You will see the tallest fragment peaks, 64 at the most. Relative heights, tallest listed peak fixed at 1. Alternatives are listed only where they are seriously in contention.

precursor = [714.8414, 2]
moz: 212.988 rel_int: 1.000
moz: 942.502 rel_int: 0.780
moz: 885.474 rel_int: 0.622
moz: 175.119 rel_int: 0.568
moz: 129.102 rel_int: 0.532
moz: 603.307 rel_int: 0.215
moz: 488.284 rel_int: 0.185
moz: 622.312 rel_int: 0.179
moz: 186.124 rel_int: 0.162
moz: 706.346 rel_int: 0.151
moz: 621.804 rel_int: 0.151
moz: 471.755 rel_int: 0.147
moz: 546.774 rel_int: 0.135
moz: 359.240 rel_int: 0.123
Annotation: [(175.119, "y1 +R"), (359.240, "y3 +AL"), (488.284, "y4 +E"), (603.307, "y5 +D"), (885.474, "y8 +PGK"), (942.502, "y9 +G"), (471.755, "y9^2"), (621.804, "y12^2 +DGQ"), (186.124, "internal-GK")]
Rank 1: ADDGQGPGKDEALR
How sure: 99%
Error: +2.9 ppm
Intensity explained: 60%
Bonds covered: 7 of 13
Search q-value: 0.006
Protein's organism: Dreissena polymorpha

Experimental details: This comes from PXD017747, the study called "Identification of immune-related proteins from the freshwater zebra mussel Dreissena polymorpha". Sample from Dreissena polymorpha. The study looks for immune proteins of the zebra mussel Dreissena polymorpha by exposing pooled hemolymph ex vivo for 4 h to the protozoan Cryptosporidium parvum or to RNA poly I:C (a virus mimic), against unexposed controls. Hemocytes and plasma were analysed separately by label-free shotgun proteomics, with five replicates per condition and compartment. The protease used was trypsin. Spectrometer: Q Exactive HF.